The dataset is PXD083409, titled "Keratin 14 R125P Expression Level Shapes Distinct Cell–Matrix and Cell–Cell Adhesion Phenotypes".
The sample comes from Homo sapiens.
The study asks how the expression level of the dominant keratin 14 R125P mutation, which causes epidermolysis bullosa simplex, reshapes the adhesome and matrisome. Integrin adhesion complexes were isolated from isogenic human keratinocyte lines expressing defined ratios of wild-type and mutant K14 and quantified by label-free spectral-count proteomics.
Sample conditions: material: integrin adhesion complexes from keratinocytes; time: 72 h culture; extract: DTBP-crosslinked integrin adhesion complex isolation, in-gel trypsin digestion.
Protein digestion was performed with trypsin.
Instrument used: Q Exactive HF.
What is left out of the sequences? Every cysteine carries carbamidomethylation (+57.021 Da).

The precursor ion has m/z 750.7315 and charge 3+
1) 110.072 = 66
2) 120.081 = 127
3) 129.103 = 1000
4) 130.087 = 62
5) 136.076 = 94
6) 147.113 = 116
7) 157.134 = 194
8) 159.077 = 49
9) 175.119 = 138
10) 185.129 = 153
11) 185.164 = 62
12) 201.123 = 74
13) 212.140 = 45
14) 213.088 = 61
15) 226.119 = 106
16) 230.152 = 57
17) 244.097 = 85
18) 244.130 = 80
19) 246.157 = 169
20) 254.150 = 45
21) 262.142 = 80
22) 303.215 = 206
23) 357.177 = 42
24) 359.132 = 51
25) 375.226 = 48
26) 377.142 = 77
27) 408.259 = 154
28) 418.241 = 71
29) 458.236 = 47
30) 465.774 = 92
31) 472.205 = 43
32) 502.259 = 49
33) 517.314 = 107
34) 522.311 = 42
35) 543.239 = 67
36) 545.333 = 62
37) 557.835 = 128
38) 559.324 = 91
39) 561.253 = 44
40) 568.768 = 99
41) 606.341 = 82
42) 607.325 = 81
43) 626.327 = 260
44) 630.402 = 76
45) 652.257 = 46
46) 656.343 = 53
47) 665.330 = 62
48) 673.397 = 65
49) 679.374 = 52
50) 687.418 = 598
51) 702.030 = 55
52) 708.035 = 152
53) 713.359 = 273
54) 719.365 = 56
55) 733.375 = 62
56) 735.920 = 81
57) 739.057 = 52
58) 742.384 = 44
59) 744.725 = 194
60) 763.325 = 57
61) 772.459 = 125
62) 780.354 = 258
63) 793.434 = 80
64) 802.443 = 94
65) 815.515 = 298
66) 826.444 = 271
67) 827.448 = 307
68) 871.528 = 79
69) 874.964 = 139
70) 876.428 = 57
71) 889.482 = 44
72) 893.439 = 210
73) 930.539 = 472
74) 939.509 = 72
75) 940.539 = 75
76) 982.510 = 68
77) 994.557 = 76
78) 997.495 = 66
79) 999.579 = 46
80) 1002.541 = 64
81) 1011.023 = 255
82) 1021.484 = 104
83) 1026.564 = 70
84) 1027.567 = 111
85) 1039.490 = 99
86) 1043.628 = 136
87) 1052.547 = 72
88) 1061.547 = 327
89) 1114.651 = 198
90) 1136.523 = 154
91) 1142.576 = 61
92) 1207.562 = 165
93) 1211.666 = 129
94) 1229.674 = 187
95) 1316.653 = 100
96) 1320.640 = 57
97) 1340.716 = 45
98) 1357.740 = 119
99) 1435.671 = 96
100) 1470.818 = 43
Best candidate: unassigned
Precursor neutral mass: 2249.173 Da